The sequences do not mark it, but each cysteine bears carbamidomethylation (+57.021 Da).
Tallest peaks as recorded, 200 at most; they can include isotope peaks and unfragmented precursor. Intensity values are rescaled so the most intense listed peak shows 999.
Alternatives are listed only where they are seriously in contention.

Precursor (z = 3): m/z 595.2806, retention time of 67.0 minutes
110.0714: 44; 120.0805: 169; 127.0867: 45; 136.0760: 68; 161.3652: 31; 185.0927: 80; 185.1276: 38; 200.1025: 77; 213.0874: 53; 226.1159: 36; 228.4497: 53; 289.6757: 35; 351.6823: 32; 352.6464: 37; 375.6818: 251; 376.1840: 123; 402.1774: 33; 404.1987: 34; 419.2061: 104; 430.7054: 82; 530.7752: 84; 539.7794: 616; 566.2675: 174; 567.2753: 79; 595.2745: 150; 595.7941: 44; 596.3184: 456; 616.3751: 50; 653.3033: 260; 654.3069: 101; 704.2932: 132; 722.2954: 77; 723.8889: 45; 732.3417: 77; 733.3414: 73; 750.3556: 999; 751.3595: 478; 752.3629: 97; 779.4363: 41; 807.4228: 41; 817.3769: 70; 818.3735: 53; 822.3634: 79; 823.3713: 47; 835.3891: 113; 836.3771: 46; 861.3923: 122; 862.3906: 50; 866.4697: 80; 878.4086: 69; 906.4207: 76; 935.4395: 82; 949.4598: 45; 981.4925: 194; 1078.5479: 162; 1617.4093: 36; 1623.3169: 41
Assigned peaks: y3 = 419.2061; y4 = 566.2675; y5 = 653.3033; y6 = 750.3556; y6^2 = 375.6818; y7 = 878.4086; y8 = 949.4598; b6 = 722.2954; b7 = 835.3891; b8 = 906.4207; y3-NH3 = 402.1774; y6-H2O = 732.3417; y7-NH3 = 861.3923; y7-H2O^2 = 430.7054; b6-H2O = 704.2932; b6-H2O^2 = 352.6464; b7-H2O = 817.3769; internal-PS = 185.0927; internal-LA = 185.1276; internal-AQ = 200.1025; Imm-F = 120.0805; y6^2 iso1 = 376.1840; y4 iso1 = 567.2753; y5 iso1 = 654.3069; y6-H2O iso1 = 733.3414; y6 iso1 = 751.3595; y6 iso2 = 752.3629; b7-H2O iso1 = 818.3735; y7-NH3 iso1 = 862.3906
Leading candidate: EKDFDSLAQPSFFD(-h2o)R
ID confidence: 85%
Mass error: -0.8 ppm | Bonds covered: 7 of 14 | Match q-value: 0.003 | Source protein: Collagen alpha-2(VI) chain (Col6a2, A6JKC0) | Organism: Rattus norvegicus | Observed mass: 1782.820 Da

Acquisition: Organism(s): Rattus norvegicus. The sample: material: decellularized polycaprolactone fiber reinforced biotube. Enzyme used for proteolysis: trypsin. Precursors were fragmented using HCD; instrument: Orbitrap Fusion.